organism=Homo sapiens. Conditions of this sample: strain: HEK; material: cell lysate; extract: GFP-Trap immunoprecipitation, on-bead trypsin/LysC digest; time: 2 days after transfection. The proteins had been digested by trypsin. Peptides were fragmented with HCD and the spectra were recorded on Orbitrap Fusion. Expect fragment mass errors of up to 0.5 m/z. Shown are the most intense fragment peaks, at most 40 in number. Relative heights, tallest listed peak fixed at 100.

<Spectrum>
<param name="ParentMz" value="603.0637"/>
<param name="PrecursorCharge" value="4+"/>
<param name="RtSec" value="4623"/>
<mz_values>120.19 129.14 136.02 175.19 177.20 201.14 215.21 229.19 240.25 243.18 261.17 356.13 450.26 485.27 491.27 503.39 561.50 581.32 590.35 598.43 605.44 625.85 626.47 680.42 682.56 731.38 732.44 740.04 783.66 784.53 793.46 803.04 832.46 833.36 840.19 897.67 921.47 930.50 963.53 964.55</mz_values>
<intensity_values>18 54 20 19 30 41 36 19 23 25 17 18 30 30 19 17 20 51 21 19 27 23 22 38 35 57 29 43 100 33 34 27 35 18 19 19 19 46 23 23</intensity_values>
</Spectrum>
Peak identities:
* 175.19 = y1
* 450.26 = y3
* 581.32 = y4
* 680.42 = y5
* 793.46 = y6
* 921.47 = y7
* 561.50 = y9++
* 625.85 = y10++
* 682.56 = y11++
* 740.04 = y12++
* 783.66 = y13++
* 840.19 = y14++
* 897.67 = y15++
* 503.39 = b5
* 731.38 = b7
* 240.25 = b2-H2O
* 485.27 = b5-H2O
* 120.19 = imm. F
* 732.44 = b7 isotope
Possible sequences:
1. EKGSTLDLSDLEAEKLVMFQR (0.99)
Formula: C104H173N27O36S | Calculated mass: 2408.2257 Da | Explained intensity: 52% | Bond coverage: 14 of 20 | Protein match: Stearoyl-CoA desaturase (SCD, O00767) | Protein positions: 195-215 | Species: Homo sapiens | Observed mass: 2408.226 Da